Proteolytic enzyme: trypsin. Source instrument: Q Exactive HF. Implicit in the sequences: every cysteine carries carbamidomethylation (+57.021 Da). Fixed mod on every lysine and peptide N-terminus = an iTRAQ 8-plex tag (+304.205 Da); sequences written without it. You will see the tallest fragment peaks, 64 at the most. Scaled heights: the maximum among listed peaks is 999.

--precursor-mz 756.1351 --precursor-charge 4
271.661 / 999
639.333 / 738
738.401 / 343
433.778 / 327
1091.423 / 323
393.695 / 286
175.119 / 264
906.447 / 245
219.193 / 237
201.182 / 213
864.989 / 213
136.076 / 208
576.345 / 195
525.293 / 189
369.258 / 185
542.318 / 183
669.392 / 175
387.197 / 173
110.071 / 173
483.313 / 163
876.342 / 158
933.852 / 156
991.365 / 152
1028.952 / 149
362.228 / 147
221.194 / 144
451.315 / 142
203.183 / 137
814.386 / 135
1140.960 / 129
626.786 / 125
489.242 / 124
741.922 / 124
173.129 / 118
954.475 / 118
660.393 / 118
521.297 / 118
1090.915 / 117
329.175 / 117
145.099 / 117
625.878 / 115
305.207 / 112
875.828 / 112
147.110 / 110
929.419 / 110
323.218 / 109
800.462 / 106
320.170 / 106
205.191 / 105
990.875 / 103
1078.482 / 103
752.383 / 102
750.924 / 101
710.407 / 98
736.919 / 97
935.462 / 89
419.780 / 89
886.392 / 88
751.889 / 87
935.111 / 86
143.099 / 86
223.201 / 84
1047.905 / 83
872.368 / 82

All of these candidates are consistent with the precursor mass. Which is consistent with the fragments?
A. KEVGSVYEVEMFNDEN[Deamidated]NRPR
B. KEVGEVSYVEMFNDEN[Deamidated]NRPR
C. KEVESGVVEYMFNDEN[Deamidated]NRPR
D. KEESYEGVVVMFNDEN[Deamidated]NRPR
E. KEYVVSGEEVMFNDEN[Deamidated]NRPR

Choose B, KEVGEVSYVEMFNDEN[Deamidated]NRPR. b and y ions matched to peaks: 13 for A, 17 for B, 12 for C, 9 for D and 10 for E.

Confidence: 0.99
Fragment assignments:
271.661  y4++
433.778  b2++
393.695  y6++
175.119  y1+
864.989  b10++
136.076  immonium Y
576.345  b5++
525.293  y4-NH3+
369.258  b1++
542.318  y4+
669.392  b7++
483.313  b3++
1028.952  y17++
741.922  b8-H2O++
660.393  b7-H2O++
329.175  y5++
625.878  b6++
800.462  b9++
1078.482  y18++
750.924  b8++
886.392  y14++
751.889  parent-NH3++++